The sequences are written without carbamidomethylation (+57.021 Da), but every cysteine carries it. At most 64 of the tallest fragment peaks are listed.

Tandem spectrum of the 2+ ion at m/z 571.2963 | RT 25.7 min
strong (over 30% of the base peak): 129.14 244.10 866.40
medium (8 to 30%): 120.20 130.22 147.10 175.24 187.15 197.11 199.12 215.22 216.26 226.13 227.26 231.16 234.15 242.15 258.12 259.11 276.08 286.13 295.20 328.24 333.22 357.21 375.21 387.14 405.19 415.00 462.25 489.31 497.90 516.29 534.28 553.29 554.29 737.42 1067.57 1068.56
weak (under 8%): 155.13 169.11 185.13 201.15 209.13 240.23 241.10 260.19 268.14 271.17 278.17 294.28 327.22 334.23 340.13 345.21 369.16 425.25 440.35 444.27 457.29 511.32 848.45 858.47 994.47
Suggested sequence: FKEFQEVSK [confident, 99%]
Explained intensity: 43%
Source protein: Dystonin (DST, Q03001)
Location: 5064-5072
Organism: Homo sapiens
Stretches of unproven order: F4-Q5
Fragment matches:
ion	m/z
y1-H2O	129.14
y1	147.10
y2	234.15
b2-H2O	258.12
b2	276.08
y3	333.22
y6++	369.16
b3-H2O	387.14
b3	405.19
y4-H2O	444.27
y4	462.25
y8++	497.90
b4-H2O	534.28
y6	737.42
y7-H2O	848.45
y7	866.40
y8	994.47

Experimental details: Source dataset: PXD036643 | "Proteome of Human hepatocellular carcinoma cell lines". The sample is from Homo sapiens. The sample: run type: fraction series; strain: HCCLM3; material: cultured cells; health: hepatocellular carcinoma; medium: DMEM with 10% fetal bovine serum; extract: whole-cell lysate tryptic peptides, high-pH reversed-phase fractionated; fraction: 3. Protein cleavage by trypsin. Fragmentation by HCD; spectra measured on Q Exactive HF. Expect fragment mass errors of up to 0.5 m/z.